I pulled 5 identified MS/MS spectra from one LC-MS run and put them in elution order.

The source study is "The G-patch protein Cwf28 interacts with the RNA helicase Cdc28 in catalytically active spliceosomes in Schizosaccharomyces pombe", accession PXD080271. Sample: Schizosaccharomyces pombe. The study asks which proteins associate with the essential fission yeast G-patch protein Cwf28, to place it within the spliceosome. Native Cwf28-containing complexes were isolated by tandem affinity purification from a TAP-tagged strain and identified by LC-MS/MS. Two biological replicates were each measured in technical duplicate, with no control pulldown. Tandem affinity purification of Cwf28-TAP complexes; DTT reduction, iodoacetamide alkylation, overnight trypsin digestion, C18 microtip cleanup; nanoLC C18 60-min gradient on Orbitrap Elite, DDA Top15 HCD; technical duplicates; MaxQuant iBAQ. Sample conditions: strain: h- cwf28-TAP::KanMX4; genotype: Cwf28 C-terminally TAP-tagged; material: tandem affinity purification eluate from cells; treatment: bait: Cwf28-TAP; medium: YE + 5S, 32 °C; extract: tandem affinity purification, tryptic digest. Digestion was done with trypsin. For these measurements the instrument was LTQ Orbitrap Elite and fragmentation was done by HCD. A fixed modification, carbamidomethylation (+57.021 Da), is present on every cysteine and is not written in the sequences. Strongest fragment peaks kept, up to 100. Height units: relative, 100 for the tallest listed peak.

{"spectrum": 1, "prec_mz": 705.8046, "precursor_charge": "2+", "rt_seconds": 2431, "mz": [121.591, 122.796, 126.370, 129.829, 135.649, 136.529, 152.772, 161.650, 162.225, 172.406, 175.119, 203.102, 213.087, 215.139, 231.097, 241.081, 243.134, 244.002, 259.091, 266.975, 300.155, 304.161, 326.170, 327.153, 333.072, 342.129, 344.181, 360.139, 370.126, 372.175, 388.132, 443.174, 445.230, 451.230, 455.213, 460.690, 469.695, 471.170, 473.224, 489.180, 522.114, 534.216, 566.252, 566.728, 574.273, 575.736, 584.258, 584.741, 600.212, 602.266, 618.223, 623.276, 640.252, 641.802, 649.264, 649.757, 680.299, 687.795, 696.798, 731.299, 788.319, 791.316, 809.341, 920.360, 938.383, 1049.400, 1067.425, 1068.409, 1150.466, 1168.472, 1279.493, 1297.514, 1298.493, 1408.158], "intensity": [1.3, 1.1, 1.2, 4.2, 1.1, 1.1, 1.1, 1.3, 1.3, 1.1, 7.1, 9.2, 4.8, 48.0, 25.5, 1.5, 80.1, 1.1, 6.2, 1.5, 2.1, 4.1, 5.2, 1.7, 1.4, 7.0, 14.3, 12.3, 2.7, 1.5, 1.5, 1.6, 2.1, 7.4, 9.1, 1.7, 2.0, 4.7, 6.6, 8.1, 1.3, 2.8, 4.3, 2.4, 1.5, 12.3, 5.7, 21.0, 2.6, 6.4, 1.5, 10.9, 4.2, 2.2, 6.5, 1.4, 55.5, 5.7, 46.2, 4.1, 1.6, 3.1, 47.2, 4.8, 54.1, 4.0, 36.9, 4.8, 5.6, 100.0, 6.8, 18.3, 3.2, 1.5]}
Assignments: 175.12 -> y1, 304.16 -> y2, 451.23 -> y3, 566.25 -> y4, 623.28 -> y5, 680.30 -> y6, 809.34 -> y7, 938.38 -> y8, 469.70 -> y8 2+, 1067.43 -> y9, 534.22 -> y9 2+, 1168.47 -> y10, 584.74 -> y10 2+, 1297.51 -> y11, 649.26 -> y11 2+, 243.13 -> b2, 344.18 -> b3, 473.22 -> b4, 602.27 -> b5, 460.69 -> y8-H2O 2+, 1150.47 -> y10-H2O, 575.74 -> y10-H2O 2+, 640.25 -> y11-H2O 2+, 326.17 -> b3-H2O, 455.21 -> b4-H2O, 584.26 -> b5-H2O, 215.14 -> a2, 445.23 -> a4, 574.27 -> a5, 696.80 -> p-H2O 2+, 203.10 -> ET-CO internal, 213.09 -> ET-H2O internal, 231.10 -> ET internal, 241.08 -> EE-H2O internal, 259.09 -> EE internal, 342.13 -> ETE-H2O internal, 360.14 -> ETE internal, 370.13 -> EEE-H2O internal, 388.13 -> EEE internal, 489.18 -> ETEE internal
Shortlist:
1) IETEEEGGDFER (very high, 99%)
Precursor error: -0.0 ppm

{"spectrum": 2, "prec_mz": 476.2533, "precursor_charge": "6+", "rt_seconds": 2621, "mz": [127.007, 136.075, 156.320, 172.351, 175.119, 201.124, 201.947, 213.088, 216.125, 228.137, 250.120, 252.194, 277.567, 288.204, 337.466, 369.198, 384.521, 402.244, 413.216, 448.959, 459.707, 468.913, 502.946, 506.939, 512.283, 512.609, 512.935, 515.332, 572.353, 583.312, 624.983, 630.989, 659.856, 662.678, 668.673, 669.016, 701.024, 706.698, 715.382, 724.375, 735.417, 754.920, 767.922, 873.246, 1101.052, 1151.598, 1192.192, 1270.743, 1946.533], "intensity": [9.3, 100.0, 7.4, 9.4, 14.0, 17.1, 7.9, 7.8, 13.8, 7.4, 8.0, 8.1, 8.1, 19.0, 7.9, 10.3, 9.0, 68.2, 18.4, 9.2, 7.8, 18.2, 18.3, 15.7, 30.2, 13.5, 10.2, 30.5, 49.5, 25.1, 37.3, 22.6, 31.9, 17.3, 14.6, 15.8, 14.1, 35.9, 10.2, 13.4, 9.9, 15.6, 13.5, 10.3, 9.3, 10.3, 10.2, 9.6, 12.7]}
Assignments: 175.12 -> y1, 288.20 -> y2, 402.24 -> y3, 515.33 -> y4, 572.35 -> y5, 735.42 -> y6, 767.92 -> b13 2+, 512.28 -> b13 3+, 630.99 -> b17 3+, 668.67 -> b18 3+, 706.70 -> b19 3+, 213.09 -> PD internal, 228.14 -> LN internal, 136.08 -> immonium Y
Shortlist:
1) KKETEVHEKPSQLPDSGLNYGLNIR (high, 90%)
Precursor error: -2.3 ppm

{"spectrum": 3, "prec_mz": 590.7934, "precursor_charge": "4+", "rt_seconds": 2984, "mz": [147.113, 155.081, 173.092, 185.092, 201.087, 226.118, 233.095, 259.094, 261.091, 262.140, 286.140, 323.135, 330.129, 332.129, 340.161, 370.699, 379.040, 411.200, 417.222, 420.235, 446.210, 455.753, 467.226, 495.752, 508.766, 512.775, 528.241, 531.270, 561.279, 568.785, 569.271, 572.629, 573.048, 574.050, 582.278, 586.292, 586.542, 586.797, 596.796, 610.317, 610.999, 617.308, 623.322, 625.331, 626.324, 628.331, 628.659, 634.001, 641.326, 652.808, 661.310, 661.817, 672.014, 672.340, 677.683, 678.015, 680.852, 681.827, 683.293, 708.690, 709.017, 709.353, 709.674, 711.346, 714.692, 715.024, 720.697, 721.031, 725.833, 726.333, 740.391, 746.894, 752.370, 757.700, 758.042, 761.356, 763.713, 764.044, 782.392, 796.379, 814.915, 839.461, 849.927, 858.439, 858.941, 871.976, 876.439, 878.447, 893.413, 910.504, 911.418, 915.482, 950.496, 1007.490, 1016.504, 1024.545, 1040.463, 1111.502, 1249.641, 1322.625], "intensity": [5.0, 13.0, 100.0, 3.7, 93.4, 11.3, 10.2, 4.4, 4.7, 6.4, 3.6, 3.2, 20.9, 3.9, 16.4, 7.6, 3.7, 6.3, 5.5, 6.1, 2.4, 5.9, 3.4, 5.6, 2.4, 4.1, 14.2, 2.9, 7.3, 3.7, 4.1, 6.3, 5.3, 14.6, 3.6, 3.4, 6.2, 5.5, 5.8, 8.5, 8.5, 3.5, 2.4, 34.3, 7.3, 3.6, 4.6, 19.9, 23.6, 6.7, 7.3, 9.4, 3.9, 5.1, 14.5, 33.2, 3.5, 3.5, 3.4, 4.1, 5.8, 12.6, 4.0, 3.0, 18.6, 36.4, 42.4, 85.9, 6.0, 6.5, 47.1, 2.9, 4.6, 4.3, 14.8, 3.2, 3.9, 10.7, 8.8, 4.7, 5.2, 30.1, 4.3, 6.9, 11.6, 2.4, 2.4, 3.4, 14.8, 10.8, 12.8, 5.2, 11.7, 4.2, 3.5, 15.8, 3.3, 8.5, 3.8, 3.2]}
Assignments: 147.11 -> y1, 262.14 -> y2, 528.24 -> y4, 641.33 -> y5, 740.39 -> y6, 370.70 -> y6 2+, 839.46 -> y7, 420.24 -> y7 2+, 910.50 -> y8, 455.75 -> y8 2+, 1024.55 -> y9, 512.78 -> y9 2+, 1249.64 -> y11, 625.33 -> y11 2+, 417.22 -> y11 3+, 814.92 -> y14 2+, 858.44 -> y15 2+, 572.63 -> y15 3+, 610.32 -> y16 3+, 950.50 -> y17 2+, 634.00 -> y17 3+, 677.68 -> y18 3+, 720.70 -> y19 3+, 763.71 -> y20 3+, 201.09 -> b2, 330.13 -> b3, 1111.50 -> b10, 725.83 -> b13 2+, 761.36 -> b14 2+, 680.85 -> y12-H2O 2+, 849.93 -> y15-NH3 2+, 173.09 -> a2, 586.29 -> p-H2O 4+, 586.54 -> p-NH3 4+, 226.12 -> PQ internal, 233.10 -> EM-CO internal, 259.09 -> EE internal, 261.09 -> EM internal, 332.13 -> EMA internal, 340.16 -> PQN internal, 411.20 -> PQNA internal, 467.23 -> SHLE internal, 586.80 -> p-NH3 4+ M+1, 678.02 -> y18 3+ M+1, 721.03 -> y19 3+ M+1, 726.33 -> b13 2+ M+1, 858.94 -> y15 2+ M+1
Shortlist:
1) AEEMALSHLEPQNAVVLHEDK (very high, 99%)
Precursor error: -1.4 ppm

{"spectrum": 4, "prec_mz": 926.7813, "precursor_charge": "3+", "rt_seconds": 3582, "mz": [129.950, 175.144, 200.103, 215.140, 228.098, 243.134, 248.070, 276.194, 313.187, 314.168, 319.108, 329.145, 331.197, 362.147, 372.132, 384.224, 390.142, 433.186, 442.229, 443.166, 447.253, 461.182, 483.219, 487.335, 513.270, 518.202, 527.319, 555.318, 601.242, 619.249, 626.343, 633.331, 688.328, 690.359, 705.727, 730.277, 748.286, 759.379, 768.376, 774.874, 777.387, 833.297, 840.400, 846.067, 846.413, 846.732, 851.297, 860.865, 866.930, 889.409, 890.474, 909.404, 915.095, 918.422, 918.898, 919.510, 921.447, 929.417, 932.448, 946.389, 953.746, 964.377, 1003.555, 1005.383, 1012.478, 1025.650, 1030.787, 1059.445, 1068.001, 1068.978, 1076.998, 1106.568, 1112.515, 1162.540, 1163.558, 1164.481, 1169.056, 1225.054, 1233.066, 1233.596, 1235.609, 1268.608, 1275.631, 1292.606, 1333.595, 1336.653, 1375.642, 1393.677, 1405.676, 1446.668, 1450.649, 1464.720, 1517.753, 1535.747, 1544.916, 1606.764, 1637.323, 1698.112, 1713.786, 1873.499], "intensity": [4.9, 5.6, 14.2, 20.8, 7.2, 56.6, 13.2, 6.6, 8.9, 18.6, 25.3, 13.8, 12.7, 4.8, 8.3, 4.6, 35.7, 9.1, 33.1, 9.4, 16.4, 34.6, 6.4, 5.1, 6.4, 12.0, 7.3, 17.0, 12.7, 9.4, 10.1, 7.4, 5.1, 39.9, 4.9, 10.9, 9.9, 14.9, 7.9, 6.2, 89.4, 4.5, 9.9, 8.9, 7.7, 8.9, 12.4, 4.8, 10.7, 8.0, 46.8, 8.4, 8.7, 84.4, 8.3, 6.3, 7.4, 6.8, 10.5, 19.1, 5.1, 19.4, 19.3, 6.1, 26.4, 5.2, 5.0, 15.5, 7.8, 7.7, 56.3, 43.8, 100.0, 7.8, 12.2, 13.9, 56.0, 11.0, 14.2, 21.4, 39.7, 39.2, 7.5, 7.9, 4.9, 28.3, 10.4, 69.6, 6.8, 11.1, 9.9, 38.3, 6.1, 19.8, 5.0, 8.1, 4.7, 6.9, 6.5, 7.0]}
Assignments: 487.34 -> y4, 1275.63 -> y11, 1517.75 -> y13, 759.38 -> y13 2+, 866.93 -> y15 2+, 932.45 -> y16 2+, 1012.48 -> y17 2+, 1077.00 -> y18 2+, 1112.52 -> y19 2+, 1169.06 -> y20 2+, 1233.07 -> y21 2+, 1268.61 -> y22 2+, 846.07 -> y22 3+, 243.13 -> b2, 314.17 -> b3, 442.23 -> b4, 555.32 -> b5, 626.34 -> b6, 1068.00 -> y18-H2O 2+, 215.14 -> a2, 527.32 -> a5, 313.19 -> AQL internal, 329.15 -> EAQ internal, 384.22 -> AQLA internal
Shortlist:
1) IEAQLAECMSQLELEDTNTDALRK (high, 90%)
Precursor error: +0.3 ppm

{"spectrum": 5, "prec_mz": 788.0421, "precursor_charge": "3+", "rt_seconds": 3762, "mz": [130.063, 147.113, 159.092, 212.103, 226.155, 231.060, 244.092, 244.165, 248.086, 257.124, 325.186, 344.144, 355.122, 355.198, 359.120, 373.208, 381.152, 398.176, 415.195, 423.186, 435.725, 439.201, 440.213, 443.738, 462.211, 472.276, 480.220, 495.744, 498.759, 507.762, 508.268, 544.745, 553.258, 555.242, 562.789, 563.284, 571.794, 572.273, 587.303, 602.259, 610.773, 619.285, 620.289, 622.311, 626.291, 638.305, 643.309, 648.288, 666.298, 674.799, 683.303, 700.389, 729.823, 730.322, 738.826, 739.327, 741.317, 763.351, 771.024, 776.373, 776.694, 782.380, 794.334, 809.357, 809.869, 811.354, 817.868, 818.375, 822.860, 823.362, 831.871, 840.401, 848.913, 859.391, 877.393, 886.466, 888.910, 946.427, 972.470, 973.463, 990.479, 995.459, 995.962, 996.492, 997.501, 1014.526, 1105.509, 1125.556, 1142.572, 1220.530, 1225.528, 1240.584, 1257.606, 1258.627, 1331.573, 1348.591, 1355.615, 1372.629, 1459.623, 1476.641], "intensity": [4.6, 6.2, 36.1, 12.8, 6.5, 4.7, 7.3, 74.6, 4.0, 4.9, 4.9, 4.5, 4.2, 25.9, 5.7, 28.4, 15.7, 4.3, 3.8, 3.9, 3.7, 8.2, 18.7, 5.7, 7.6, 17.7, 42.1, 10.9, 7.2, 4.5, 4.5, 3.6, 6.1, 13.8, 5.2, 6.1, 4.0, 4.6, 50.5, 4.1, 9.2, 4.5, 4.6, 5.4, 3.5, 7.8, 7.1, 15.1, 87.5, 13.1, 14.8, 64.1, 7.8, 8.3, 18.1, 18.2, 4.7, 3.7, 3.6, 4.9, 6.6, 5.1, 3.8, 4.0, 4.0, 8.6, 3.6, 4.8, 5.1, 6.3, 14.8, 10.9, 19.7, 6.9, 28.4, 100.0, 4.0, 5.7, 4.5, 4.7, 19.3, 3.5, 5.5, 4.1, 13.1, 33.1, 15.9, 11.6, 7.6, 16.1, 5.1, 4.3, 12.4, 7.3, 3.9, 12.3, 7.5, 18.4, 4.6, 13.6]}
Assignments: 147.11 -> y1, 244.17 -> y2, 373.21 -> y3, 472.28 -> y4, 587.30 -> y5, 700.39 -> y6, 886.47 -> y7, 443.74 -> y7 2+, 1014.53 -> y8, 507.76 -> y8 2+, 1142.57 -> y9, 571.79 -> y9 2+, 1257.61 -> y10, 1372.63 -> y11, 848.91 -> y14 2+, 244.09 -> b2, 381.15 -> b3, 480.22 -> b4, 666.30 -> b5, 763.35 -> b6, 877.39 -> b7, 439.20 -> b7 2+, 990.48 -> b8, 495.74 -> b8 2+, 1105.51 -> b9, 553.26 -> b9 2+, 1220.53 -> b10, 610.77 -> b10 2+, 1348.59 -> b11, 674.80 -> b11 2+, 1476.64 -> b12, 738.83 -> b12 2+, 831.87 -> b13 2+, 995.46 -> b16 2+, 226.16 -> y2-H2O, 355.20 -> y3-H2O, 997.50 -> y8-NH3, 498.76 -> y8-H2O 2+, 1125.56 -> y9-NH3, 562.79 -> y9-H2O 2+, 563.28 -> y9-NH3 2+, 1240.58 -> y10-NH3, 1355.62 -> y11-NH3, 840.40 -> y14-NH3 2+, 462.21 -> b4-H2O, 648.29 -> b5-H2O, 859.39 -> b7-H2O, 972.47 -> b8-H2O, 973.46 -> b8-NH3, 544.75 -> b9-NH3 2+, 602.26 -> b10-NH3 2+, 1331.57 -> b11-NH3, 1459.62 -> b12-NH3, 729.82 -> b12-H2O 2+, 730.32 -> b12-NH3 2+, 822.86 -> b13-H2O 2+, 823.36 -> b13-NH3 2+, 638.31 -> a5, 212.10 -> PN internal, 231.06 -> DD internal, 257.12 -> QQ internal, 325.19 -> PNL internal, 344.14 -> LDD internal, 359.12 -> DDQ internal, 415.20 -> WLD internal, 440.21 -> PNLD internal, 555.24 -> PNLDD internal, 683.30 -> PNLDDQ internal, 159.09 -> immonium W, 508.27 -> y8 2+ M+1, 739.33 -> b12 2+ M+1, 995.96 -> b16 2+ M+1
Shortlist:
1) ENHVWPNLDDQQWLDVEPK (very high, 99%)
Precursor error: +0.8 ppm